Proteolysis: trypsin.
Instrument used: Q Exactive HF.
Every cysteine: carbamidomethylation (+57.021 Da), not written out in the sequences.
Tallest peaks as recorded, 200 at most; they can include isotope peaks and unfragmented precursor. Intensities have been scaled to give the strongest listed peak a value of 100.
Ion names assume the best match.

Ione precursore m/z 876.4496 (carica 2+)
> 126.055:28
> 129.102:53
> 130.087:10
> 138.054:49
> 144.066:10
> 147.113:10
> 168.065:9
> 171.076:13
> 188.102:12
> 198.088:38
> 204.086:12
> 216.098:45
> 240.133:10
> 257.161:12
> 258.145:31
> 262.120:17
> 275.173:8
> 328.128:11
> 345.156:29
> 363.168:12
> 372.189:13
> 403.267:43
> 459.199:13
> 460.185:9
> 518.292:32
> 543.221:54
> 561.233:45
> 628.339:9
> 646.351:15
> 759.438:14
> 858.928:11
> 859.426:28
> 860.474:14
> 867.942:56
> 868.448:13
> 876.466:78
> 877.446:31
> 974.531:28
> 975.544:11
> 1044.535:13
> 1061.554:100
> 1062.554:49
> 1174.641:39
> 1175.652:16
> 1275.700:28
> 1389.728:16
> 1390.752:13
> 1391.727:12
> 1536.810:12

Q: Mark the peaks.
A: 1061.554: y(9); 867.942: precursor-NH3(2+); 129.102: y(1)-H2O; 1062.554: y(9) iso1; 561.233: b(5)-NH3; 216.098: b(2); 403.267: y(3); 1174.641: y(10); 198.088: b(2)-H2O; 518.292: y(4); 258.145: y(2)-NH3; 345.156: b(3)-H2O; 1275.700: y(11); 974.531: y(8); 262.120: internal FN; 1175.652: y(10) iso1; 1389.728: y(12); 646.351: y(5); 860.474: y(7); 759.438: y(6); 372.189: internal QDK; 868.448: precursor-NH3(2+) iso1; 1044.535: y(9)-NH3; 459.199: b(4)-H2O; 363.168: b(3); 1536.810: y(13); 257.161: y(2)-H2O; 188.102: a(2); 147.113: y(1); 130.087: y(1)-NH3; 628.339: y(5)-H2O; 460.185: b(4)-NH3; 275.173: y(2)

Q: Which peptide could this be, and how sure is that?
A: QSFNTLSNTLQDKQK
Conf.: 99%

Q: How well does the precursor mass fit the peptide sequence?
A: Theoretical m/z = 876.4498, thus error = -0.2 ppm.

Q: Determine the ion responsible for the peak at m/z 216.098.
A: For m/z 216.098, the assignment is b(2): the first 2 residues (QS), charge 1+.